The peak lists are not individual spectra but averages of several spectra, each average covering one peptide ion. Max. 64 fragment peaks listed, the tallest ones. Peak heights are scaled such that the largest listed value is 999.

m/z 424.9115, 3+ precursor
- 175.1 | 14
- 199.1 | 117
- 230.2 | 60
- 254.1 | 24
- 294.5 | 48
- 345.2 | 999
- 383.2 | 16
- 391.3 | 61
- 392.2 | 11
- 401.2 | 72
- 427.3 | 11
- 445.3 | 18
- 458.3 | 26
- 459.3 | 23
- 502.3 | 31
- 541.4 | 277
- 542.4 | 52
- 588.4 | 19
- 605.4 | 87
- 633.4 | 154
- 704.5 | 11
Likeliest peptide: FKDEIVPVPTK (confidence 90%)
Chemical formula: C60H97N13O17
Monoisotopic mass: 1271.7125 Da
Share of listed intensity explained: 81%
Stretches of unproven order: F1-D3, E4-I5, P7-V8, P9-K11
Peak assignments:
y3 345.2
y5 541.4
b3 391.3
b5 633.4
y2-H2O 230.2
b4-H2O 502.3
a5 605.4
b3+i 392.2
y5+i 542.4

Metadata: The sample originates from Zea mays. How were the ions fragmented? By HCD. Fragments were measured at unit resolution, so match them within 0.5 m/z.